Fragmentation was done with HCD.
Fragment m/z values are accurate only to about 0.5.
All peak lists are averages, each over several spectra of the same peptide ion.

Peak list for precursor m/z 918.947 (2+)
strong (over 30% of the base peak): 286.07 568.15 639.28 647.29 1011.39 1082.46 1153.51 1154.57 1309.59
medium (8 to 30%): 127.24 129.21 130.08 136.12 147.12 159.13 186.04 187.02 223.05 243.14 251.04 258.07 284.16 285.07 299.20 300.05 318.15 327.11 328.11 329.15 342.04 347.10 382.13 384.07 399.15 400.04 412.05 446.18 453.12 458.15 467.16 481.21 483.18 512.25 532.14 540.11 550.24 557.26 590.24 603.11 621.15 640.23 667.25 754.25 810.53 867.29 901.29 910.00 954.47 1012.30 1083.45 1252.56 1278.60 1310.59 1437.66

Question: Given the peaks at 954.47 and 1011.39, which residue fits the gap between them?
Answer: Difference 56.92, in line with glycine (G) (residue mass 57.02).

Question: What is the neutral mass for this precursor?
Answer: 1835.879 Da, found by subtracting 1.00728 from the m/z and multiplying the difference by 2.

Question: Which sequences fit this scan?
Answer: VWNGAGVAAGSGYGGSVEAK
Estimated confidence: 99%
Not ruled out: none in contention

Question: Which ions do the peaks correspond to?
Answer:
- y1, 147.12
- y3, 347.10
- y4, 446.18
- y6, 590.24
- y7, 647.29
- y9, 867.29
- y10, 954.47
- y11, 1011.39
- y12, 1082.46
- y13, 1153.51
- y14, 1252.56
- y15, 1309.59
- y17, 1437.66
- b2, 286.07
- b3, 400.04
- y3-18, 329.15
- b3-18, 382.13
- b7-17, 667.25
- a2, 258.07
- a6, 557.26
- b6-17 or y13-18^2, 568.15
- prec-18^2, 910.00
- immonium Y, 136.12
- immonium W, 159.13
- y11 iso1, 1012.30
- y12 iso1, 1083.45
- y13 iso1, 1154.57
- y15 iso1, 1310.59

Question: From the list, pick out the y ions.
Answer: y1, y3, y4, y6, y7, y9, y10, y11, y12, y13, y14, y15 and y17.

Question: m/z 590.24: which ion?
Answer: m/z 590.24: y6, the last 6 residues (GSVEAK), charge 1+.

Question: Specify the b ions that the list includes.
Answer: b2 and b3.